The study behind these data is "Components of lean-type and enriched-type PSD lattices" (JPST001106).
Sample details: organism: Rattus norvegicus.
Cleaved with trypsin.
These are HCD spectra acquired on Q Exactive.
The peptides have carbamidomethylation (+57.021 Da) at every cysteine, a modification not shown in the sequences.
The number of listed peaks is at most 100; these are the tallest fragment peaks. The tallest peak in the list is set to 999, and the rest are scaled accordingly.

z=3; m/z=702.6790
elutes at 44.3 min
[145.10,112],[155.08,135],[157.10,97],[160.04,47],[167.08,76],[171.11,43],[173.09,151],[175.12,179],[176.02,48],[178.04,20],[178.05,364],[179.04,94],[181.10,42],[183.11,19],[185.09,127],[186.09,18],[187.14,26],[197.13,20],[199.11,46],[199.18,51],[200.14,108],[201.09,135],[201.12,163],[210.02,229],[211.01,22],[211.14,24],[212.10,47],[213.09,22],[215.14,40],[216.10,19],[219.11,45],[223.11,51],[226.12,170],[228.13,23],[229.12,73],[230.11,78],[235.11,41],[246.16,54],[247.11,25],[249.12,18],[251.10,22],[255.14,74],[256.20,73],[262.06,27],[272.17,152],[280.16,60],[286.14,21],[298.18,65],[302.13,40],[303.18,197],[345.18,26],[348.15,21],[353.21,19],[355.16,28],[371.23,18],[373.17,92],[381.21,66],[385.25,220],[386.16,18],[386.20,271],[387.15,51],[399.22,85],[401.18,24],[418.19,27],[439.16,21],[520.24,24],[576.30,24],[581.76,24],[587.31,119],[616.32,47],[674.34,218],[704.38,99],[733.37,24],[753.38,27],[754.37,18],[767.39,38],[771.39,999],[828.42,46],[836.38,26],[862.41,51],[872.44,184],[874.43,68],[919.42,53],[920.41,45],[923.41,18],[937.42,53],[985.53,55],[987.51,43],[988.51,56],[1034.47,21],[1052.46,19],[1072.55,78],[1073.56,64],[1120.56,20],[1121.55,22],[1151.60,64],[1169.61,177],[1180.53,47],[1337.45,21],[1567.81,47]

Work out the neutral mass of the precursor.
Using (m/z − 1.00728) × 3, the mass is 2105.015 Da.

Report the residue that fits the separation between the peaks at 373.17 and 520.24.
It works out to 147.07, which fits phenylalanine (F) (residue mass 147.07).

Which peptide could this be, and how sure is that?
  ATAEFSTQTPSLTPSSDIPR - 99%

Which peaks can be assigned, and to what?
145.10 = a2, 155.08 = b2-H2O, 157.10 = internal PS-CO, 167.08 = internal PS-H2O, 171.11 = internal TP-CO, 173.09 = b2, 175.12 = y1, 181.10 = internal TP-H2O, 183.11 = internal SL-H2O, 185.09 = internal PS, 187.14 = internal LT-CO, 197.13 = internal LT-H2O, 199.11 = internal TP, 201.09 = internal AE, 201.12 = internal SL, 211.14 = internal IP, 212.10 = internal TQ-H2O, 215.14 = internal LT, 226.12 = b3-H2O, 229.12 = internal DI, 230.11 = internal TQ, 235.11 = internal FS, 255.14 = y2-NH3, 272.17 = y2, 280.16 = internal PSL-H2O, 286.14 = internal TPS, 298.18 = internal PSL, 302.13 = internal TAE, 345.18 = a4, 348.15 = internal AEF, 355.16 = b4-H2O, 373.17 = b4, 385.25 = y3, 386.20 = y7(2+), 387.15 = internal PSSD, 399.22 = internal TPSL, 418.19 = internal STQT, 520.24 = b5, 576.30 = y11-H2O(2+), 587.31 = y5, 674.34 = y6, 753.38 = y7-H2O, 754.37 = y7-NH3, 771.39 = y7, 836.38 = b8, 872.44 = y8, 919.42 = b9-H2O, 937.42 = b9, 985.53 = y9, 1034.47 = b10, 1072.55 = y10, 1151.60 = y11-H2O, 1169.61 = y11

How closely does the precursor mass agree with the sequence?
Computed m/z 702.6832, giving -5.9 ppm error.